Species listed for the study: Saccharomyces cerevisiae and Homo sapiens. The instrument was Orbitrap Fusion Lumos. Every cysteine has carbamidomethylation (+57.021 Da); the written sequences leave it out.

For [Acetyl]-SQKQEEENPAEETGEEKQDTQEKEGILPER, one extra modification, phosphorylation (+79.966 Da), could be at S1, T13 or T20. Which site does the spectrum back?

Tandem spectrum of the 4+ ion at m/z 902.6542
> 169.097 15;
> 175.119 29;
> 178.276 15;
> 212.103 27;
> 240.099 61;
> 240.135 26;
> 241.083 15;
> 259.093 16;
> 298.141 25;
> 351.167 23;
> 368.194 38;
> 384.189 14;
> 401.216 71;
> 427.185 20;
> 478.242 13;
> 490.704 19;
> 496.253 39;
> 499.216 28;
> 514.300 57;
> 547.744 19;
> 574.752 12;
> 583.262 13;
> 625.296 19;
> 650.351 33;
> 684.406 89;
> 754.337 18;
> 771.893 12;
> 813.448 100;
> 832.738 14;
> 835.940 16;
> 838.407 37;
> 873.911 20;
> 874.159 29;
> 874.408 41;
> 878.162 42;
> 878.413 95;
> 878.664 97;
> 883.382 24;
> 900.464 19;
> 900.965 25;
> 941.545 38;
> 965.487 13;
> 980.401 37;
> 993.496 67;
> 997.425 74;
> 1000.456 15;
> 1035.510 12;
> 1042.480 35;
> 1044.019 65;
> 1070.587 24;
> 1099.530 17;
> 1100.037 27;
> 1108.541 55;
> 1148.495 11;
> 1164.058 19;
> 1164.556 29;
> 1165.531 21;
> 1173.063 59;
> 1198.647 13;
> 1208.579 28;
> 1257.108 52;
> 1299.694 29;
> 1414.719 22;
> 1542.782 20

The ions y_18 2+ at 1044.019, y_19 2+ at 1108.541 and y_20 2+ at 1173.063 fit S1 and not T13. A modification at S1 accounts for y_17 2+ at 993.496, y_18 2+ at 1044.019 and y_20 2+ at 1173.063, whereas one at T20 does not. site: S1 | peptide: [Acetyl]-S[Phospho]QKQEEENPAEETGEEKQDTQEKEGILPER.

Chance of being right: 99%
Matched peaks: 813.448 y_7, 878.664 p-H3PO4 4+ M+2, 878.413 p-H3PO4 4+ M+1, 684.406 y_6, 997.425 b_8-H3PO4, 401.216 y_3, 993.496 y_17 2+, 1044.019 y_18 2+, 240.099 b_2-H3PO4, 1173.063 y_20 2+, 514.300 y_4, 1108.541 y_19 2+, 1257.108 y_22 2+, 878.162 p-H3PO4 4+, 496.253 b_4-H3PO4, 368.194 b_3-H3PO4, 941.545 y_8, 838.407 y_22 3+, 650.351 y_11 2+, 1299.694 y_11, 1164.556 y_20-NH3 2+, 175.119 y_1, 1208.579 y_21 2+, 499.216 b_8-H3PO4 2+, 212.103 internal NP, 1100.037 y_19-NH3 2+, 900.965 y_15 2+ M+1, 298.141 internal PAE, 883.382 b_7-H3PO4, 1070.587 y_9, 1414.719 y_12, 1542.782 y_13, 427.185 internal PAEE, 625.296 b_5-H3PO4, 900.464 y_15 2+, 547.744 b_9-H3PO4 2+, 1164.058 y_20-H2O 2+, 754.337 b_6-H3PO4, 1099.530 y_19-H2O 2+, 835.940 y_14 2+, 259.093 internal EE, 241.083 internal EE-H2O, 169.097 internal PA, 384.189 y_3-NH3, 1198.647 y_10, 583.262 b_10-H3PO4 2+, 771.893 y_13 2+, 1035.510 y_18-NH3 2+